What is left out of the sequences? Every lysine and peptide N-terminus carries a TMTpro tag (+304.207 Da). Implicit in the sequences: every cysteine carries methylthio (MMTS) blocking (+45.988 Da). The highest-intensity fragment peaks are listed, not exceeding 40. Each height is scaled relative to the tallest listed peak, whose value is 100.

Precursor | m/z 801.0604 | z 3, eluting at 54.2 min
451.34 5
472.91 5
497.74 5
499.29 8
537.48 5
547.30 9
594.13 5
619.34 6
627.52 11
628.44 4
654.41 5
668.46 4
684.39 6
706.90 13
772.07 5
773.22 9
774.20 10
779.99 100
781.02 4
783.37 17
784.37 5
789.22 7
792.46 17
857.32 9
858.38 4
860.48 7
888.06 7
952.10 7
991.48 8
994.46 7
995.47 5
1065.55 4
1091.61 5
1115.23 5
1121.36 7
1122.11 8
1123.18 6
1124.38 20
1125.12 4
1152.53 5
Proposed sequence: ELPTDM[Oxidation]ELSAHDDGAPAGVR (prob. 0.90)
Modified residues: oxidation on M6
Monoisotopic mass: 2400.1552 Da
Mass error: +1.7 ppm
Bond coverage: 8 of 19
Source protein: A-kinase anchor protein 13 (AKAP13, Q12802)
Taxon: Homo sapiens
Stretches of unproven order: E1-L2, P3-D5, M6-L8, G14-A15, P16-R20
Matched peaks: 499.29 is y5, 627.52 is y7, 857.32 is y9, 994.46 is y10, 497.74 is y10++, 1065.55 is y11, 1152.53 is y12, 547.30 is b2, 860.48 is b5, 773.22 is b11++, 888.06 is b13++, 952.10 is b15++, 991.48 is b16-H2O++, 628.44 is y7 M+1, 858.38 is y9 M+1, 995.47 is y10 M+1

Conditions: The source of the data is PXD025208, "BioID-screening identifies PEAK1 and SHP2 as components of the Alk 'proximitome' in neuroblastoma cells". The specimen is from Homo sapiens. Sample details: strain: neuroblastoma cell line expressing inducible ALK-BirA*; material: cells; extract: streptavidin pull-down of biotinylated proteins. The protein sample was treated with trypsin for digestion. Peptides were fragmented with CID and the spectra were recorded on Orbitrap Fusion Lumos. MS2 resolution: low (0.5 m/z tolerance).